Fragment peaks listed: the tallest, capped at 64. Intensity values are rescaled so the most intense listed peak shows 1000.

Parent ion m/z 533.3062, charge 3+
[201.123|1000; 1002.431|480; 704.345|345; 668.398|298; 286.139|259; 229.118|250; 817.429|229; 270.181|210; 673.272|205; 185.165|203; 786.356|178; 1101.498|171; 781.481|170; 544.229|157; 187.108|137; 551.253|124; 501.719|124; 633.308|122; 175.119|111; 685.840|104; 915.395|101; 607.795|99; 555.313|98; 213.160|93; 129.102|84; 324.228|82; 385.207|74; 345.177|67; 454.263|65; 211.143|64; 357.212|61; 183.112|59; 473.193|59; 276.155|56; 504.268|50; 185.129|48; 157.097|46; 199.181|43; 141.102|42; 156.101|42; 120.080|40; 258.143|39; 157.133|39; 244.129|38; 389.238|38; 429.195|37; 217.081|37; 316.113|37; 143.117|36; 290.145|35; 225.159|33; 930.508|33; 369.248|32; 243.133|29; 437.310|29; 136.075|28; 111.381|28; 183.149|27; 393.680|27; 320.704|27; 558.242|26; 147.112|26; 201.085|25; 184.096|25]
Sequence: TGK[+58.0055]PLLIIAEDIEK, probability 0.60
Precursor neutral mass: 1596.897 Da
Ion assignments: y1-18 129.102, y1 147.112, y2-18 258.143, y2 276.155, AED internal 316.113, PLL internal 324.228, b3 345.177, y3 389.238, IAED internal 429.195, PLLI internal 437.310, GK[+58.0055]PL internal 454.263, y4 504.268, b5 555.313, y5 633.308, b6 668.398, y6 704.345, b7 781.481, y7 817.429, y8 930.508

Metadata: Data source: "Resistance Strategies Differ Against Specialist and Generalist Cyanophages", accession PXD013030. Conditions of this sample: organism: Synechococcus; treatment: cyanophage infection. Proteolysis was carried out with trypsin. These are HCD spectra acquired on Q Exactive.